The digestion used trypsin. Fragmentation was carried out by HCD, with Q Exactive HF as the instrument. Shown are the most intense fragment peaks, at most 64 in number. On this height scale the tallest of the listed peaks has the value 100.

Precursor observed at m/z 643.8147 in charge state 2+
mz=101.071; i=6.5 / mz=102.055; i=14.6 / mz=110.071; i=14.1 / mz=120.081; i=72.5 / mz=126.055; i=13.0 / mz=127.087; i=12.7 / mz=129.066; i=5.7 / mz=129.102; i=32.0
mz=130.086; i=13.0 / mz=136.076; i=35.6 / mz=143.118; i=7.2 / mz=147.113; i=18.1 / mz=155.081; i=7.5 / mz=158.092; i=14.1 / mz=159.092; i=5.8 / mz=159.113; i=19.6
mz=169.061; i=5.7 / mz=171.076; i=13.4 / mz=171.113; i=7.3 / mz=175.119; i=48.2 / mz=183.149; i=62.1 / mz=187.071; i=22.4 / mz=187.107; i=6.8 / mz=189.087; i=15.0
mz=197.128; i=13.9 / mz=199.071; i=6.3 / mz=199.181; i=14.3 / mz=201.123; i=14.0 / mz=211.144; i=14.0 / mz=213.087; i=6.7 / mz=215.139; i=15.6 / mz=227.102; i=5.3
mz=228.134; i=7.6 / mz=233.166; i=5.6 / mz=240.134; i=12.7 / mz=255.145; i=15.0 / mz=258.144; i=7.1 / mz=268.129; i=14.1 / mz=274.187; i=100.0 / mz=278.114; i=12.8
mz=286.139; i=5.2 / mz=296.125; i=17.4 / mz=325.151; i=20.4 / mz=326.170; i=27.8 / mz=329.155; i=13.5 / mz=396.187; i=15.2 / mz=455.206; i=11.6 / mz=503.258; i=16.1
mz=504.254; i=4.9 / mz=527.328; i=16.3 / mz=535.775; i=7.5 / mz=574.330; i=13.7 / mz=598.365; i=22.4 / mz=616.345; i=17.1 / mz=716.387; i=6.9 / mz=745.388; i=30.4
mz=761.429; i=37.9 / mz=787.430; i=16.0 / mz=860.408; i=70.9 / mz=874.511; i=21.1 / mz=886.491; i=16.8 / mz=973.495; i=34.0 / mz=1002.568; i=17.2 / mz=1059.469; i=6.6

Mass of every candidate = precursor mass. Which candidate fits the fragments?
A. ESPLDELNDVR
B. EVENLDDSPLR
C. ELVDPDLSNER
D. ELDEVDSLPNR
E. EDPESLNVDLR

Choose A, ESPLDELNDVR. Ion types: b and y; matched: 8 for A, 1 for B, 1 for C, 1 for D and 2 for E.

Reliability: near certain, 99%
Labelled peaks:
y(2): 274.187
y(7): 860.408
y(1): 175.119
y(8): 973.495
y(6): 745.388
internal PLD: 326.170
b(3)-H2O: 296.125
y(5): 616.345
y(4): 503.258
a(2): 189.087
a(1): 102.055
y(1)-NH3: 158.092
y(9)^2+: 535.775
b(2)-H2O: 199.071
a(3): 286.139